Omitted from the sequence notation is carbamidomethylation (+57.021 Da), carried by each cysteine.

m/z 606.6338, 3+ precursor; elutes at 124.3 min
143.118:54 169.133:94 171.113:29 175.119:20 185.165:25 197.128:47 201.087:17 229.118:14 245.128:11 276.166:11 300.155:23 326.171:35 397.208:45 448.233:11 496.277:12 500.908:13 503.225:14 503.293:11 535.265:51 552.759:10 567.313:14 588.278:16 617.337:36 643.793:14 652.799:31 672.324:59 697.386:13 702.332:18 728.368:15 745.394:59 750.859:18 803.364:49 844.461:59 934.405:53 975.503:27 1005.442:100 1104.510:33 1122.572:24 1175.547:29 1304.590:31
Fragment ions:
* 1005.442 = y8
* 169.133 = int(PV-CO)
* 672.324 = y5
* 143.118 = a2
* 934.405 = y7
* 535.265 = y4
* 803.364 = y6
* 197.128 = int(PV)
* 397.208 = int(PVEA)
* 326.171 = int(PVE)
* 1104.510 = y9
* 1304.590 = y11
* 652.799 = y11(2+)
* 1175.547 = y10
* 171.113 = b2
* 300.155 = int(VEA)
* 175.119 = y1
* 750.859 = y13(2+)
* 702.332 = y12(2+)
* 201.087 = int(EA)
* 588.278 = y10(2+)
* 643.793 = y11-H2O(2+)
* 567.313 = int(PVEAVA)
* 229.118 = int(VE)
* 503.225 = y8(2+)
* 500.908 = y13(3+)
* 496.277 = int(PVEAV)
* 245.128 = int(FP)
* 448.233 = y3
* 552.759 = y9(2+)
Assignment: GLFPVEAVAMMHSICR
Probability correct: 0.99
Formula: C79H128N22O21S3
Calculated mass: 1816.8787 Da
Share of listed intensity explained: 78%
Backbone bonds with an ion: 13 of 15
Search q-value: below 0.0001
Protein: Pyruvate kinase (pklr, A0A8C4E580)
Residues: 483-498
Species: Dicentrarchus labrax
Observed mass: 1816.880 Da
Order taken from the database: G1-L2, I14-C15
Probably co-isolated: IVGDLAQFMVQNNLTR/3 at m/z 606.99, with y2 276.166, y4 503.293, y5 617.337, b7 697.386, y6 745.394, b8 844.461, b9 975.503, y9 1122.572

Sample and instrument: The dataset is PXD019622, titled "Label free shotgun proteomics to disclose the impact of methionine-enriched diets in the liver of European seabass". The sample was taken from Dicentrarchus labrax. Conditions of this sample: material: liver; time: 85 days of feeding. Proteolytic enzyme: trypsin. MS/MS acquired on Q Exactive.